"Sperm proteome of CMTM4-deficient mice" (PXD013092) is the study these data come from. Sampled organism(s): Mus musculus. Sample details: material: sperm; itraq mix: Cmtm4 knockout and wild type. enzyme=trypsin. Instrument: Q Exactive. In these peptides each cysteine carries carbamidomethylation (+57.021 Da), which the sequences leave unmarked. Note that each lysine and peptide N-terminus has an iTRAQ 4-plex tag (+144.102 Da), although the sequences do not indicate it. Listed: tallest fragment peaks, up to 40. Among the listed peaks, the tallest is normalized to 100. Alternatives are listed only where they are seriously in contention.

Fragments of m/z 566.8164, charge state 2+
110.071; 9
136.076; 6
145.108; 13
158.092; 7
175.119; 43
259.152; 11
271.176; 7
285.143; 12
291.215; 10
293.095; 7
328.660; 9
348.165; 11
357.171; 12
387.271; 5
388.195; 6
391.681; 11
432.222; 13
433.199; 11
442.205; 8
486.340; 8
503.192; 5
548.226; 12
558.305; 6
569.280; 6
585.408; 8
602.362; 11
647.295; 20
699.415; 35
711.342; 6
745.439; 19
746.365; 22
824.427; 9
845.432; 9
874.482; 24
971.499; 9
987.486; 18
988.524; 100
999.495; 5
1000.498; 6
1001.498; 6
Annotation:
145.108	cleaved tag
158.092	y1-NH3
175.119	y1
259.152	b1
271.176	y2-NH3
387.271	y3
388.195	b2
486.340	y4
548.226	b3
558.305	parent-NH3²⁺
585.408	y5
647.295	b4
745.439	y6
746.365	b5
845.432	b6
874.482	y7
ID: NECVVVIR [99%]
Monoisotopic mass: 1131.6192 Da
Error: -0.9 ppm
Share of listed intensity explained: 40%
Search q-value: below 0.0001
Source protein: Eukaryotic translation initiation factor 2 subunit 1 (Eif2s1, Q6ZWX6)
Species: Mus musculus